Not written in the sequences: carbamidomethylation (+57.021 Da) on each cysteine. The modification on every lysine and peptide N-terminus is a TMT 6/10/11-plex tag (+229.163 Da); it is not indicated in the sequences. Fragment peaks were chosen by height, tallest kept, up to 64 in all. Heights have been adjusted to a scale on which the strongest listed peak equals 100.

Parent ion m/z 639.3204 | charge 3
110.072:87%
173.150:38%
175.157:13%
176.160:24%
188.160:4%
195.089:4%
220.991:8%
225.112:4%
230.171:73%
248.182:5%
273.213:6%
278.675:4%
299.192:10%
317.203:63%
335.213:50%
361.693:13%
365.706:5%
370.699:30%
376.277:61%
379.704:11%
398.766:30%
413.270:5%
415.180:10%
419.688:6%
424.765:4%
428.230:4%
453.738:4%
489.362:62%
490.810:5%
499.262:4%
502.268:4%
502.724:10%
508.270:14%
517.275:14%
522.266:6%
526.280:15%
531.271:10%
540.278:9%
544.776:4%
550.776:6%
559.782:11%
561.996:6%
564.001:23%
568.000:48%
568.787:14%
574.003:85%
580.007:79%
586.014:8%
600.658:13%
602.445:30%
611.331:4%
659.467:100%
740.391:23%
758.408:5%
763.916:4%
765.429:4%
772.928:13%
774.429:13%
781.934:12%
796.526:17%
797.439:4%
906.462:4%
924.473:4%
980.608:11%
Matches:
- S[Phospho]RESS[Phospho]PSHGLLK, probability 45%
- SRES[Phospho]S[Phospho]PSHGLLK, probability 25%
- S[Phospho]RES[Phospho]SPSHGLLK, probability 15%
- S[Phospho]RESSPS[Phospho]HGLLK, probability 5%
The site of the modification is ambiguous.
Protein: Deubiquitinating protein VCPIP1 (Vcpip1, Q8CDG3)
Organism: Mus musculus
Measured neutral mass: 1914.939 Da
Assignments (best match):
110.072,immonium H
230.171,whole tag
376.277,y1
398.766,y5^2+
419.688,b5-H3PO4^2+
489.362,y2
490.810,y7^2+
602.445,y3
659.467,y4
796.526,y5
980.608,y7

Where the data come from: This sample is of Mus musculus origin. Conditions of this sample: method: TMT labelled, phosphopeptide enrichment, LC-MS/MS. Digest: trypsin. Peptides were fragmented with HCD.